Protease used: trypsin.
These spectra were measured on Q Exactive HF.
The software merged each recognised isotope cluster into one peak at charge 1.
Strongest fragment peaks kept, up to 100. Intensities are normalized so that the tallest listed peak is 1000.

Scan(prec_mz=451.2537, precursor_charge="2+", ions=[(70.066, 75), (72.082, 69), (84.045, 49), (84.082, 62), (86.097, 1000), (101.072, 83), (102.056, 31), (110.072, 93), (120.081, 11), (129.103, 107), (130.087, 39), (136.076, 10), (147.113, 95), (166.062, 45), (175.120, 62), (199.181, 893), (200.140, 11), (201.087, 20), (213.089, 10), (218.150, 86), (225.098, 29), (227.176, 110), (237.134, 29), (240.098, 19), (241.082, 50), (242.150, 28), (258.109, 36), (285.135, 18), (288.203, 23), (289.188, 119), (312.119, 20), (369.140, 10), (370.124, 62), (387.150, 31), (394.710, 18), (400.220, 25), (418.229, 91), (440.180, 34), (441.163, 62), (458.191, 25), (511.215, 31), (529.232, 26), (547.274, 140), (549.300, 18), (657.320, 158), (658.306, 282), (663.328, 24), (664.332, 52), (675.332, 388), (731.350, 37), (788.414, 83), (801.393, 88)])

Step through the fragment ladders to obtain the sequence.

The precursor m/z of 451.2537 at charge 2+ translates to a neutral mass of 900.493 Da.

y-ion series, C-terminus onward, starting at 19.018 (water plus a proton):
y1 147.113: +128.095 = K
y2 218.150: +71.037 = A
y3 289.188: +71.038 = A
y4 418.229: +129.041 = E
y5 547.274: +129.045 = E
y6 675.332: +128.058 = Q
y7 788.414: +113.082 = L/I
Delta mass, final y ion to intact peptide (MH+): 113.09 = L/I

The matching sequence is LIQEEAAK, which has a calculated mass of 900.492 Da. The ladders do not distinguish L from I.

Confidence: secure, 99%
Annotated peaks:
y1 147.11
y2 218.15
y3 289.19
y4 418.23
y5 547.27
y6 675.33
y7 788.41
y7²⁺ 394.71
b2 227.18
y1-H2O 129.10
y1-NH3 130.09
y2-H2O 200.14
y4-H2O 400.22
y6-H2O 657.32
y6-NH3 658.31
a2 199.18
int. EA 201.09
int. QE-H2O 240.10
int. IQ 242.15
int. QE 258.11
int. QEE-H2O 369.14
int. QEE 387.15
int. QEEA 458.19
E-H2O immonium 84.05
K-NH3 immonium 84.08
L/I immonium 86.10
Q immonium 101.07
E immonium 102.06